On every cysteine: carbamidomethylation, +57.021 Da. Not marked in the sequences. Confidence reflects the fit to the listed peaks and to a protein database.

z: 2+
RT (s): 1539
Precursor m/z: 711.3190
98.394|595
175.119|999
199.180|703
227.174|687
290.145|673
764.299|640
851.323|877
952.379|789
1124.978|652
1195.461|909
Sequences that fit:
  LLDQTSAAGCDDR, very high
PTMs: only the fixed ones | Elemental formula: C55H92N18O24S | Calculated monoisotopic mass: 1420.6253 Da | Matched intensity: 83% | From protein: Uncharacterized protein (PANT1444_LOCUS12114, A0A7S0ER68) | Neutral mass: 1420.623 Da | Stretches of unproven order: D3-Q4, A7-D11
Annotation: 175.12 -> y1+, 1195.46 -> y11+, 851.32 -> y8+, 952.38 -> y9+, 199.18 -> a2+, 227.17 -> b2+, 290.15 -> y2+, 764.30 -> y7+

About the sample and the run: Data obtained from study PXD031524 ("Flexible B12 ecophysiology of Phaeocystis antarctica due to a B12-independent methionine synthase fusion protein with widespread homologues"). This sample is of Phaeocystis antarctica origin. The digesting enzyme was trypsin. The experiment used Q Exactive as its mass spectrometer.